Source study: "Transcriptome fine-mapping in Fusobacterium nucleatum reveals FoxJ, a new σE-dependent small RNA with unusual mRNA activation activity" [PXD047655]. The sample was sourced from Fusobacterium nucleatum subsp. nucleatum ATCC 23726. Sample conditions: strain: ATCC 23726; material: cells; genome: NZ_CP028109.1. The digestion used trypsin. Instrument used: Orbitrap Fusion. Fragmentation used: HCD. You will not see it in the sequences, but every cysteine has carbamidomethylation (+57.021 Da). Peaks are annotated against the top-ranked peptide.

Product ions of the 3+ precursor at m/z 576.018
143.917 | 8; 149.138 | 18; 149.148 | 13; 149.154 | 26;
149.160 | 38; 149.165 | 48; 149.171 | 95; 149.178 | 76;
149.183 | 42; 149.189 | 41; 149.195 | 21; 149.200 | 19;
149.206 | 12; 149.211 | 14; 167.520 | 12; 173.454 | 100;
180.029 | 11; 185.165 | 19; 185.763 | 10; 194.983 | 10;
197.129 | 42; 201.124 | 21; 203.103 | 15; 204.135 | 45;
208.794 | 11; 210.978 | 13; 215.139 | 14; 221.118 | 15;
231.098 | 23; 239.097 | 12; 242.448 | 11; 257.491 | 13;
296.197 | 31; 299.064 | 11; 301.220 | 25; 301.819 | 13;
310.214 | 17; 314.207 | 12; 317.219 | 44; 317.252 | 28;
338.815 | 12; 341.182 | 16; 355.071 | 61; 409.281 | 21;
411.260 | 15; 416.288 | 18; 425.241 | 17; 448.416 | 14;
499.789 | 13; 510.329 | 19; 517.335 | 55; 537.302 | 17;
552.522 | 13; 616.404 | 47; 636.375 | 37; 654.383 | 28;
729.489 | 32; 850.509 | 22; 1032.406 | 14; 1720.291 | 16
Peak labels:
y2	204.14
y3	317.22
y4	416.29
y5	517.34
y6	616.40
y7	729.49
b2	197.13
b3	296.20
b4	409.28
b5	510.33
b7	654.38
b7-H2O	636.38
b9-H2O	850.51
internal PVI	310.21
internal VIT	314.21
internal PVIT	411.26
Match: VPVITGSITELVTVLGK
Estimated probability: 99%
Modifications: none | Formula: C79H140N18O24 | Theoretical neutral mass: 1725.0288 Da | Bonds covered: 11 of 16 | Precursor neutral mass: 1725.032 Da | Order not shown by the fragments: V1-P2, G6-S7, I8-E10, G16-K17